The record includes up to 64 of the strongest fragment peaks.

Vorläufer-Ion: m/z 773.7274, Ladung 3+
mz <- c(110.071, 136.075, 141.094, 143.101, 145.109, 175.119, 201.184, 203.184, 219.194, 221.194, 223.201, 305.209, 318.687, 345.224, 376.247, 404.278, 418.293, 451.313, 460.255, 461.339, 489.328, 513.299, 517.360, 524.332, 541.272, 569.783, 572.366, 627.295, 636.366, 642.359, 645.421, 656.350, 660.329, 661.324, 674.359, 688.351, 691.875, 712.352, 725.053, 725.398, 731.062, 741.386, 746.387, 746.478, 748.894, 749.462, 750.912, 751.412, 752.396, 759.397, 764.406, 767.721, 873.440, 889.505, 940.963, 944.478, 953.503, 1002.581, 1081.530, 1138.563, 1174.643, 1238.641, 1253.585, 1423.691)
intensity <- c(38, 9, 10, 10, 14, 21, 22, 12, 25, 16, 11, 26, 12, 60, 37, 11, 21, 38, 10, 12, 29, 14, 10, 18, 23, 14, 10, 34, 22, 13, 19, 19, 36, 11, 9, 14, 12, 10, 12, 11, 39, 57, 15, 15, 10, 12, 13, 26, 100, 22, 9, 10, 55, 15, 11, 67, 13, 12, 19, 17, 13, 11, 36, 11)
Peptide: [iTRAQ8plex]-AIM[Oxidation]LM[Oxidation]GLDGHANVAEDIGR (99%)
Modifications: an iTRAQ 8-plex tag on the N-terminus, oxidation on M3 and oxidation on M5
Molecular formula: C90[13C]7H163N28[15N]O32S2
Calculated mass: 2318.1666 Da
Precursor mass error: -2.7 ppm
Matched intensity: 60%
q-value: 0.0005
Species: Phaeodactylum tricornutum
Observed mass: 2318.160 Da
Fragment matches: y(1) (175.119), y(3) (345.224), y(4) (460.255), y(6) (660.329), y(7) (759.397), y(8) (873.440), y(9) (944.478), y(10) (1081.530), y(10) 2+ (541.272), y(11) (1138.563), y(11) 2+ (569.783), y(12) (1253.585), y(12) 2+ (627.295), y(14) (1423.691), y(14) 2+ (712.352), b(1) (376.247), b(2) (489.328), b(3) (636.366), b(6) (953.503), b(9) (1238.641), b(10) 2+ (688.351), y(7)-H2O (741.386), b(3)-CH4SO (572.366), b(6)-CH4SO (889.505), b(9)-CH4SO (1174.643), a(2) (461.339), parent-CH4SO 3+ (752.396), parent-H2O 3+ (767.721), imm. H (110.071)

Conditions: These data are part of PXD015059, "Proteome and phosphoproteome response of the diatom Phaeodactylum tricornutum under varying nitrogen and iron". Organism(s): Phaeodactylum tricornutum. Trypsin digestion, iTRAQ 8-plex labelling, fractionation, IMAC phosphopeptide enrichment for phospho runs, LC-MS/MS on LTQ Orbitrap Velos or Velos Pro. Sample details: material: cells. Proteolysis was carried out with trypsin. These spectra were measured on LTQ Orbitrap Velos.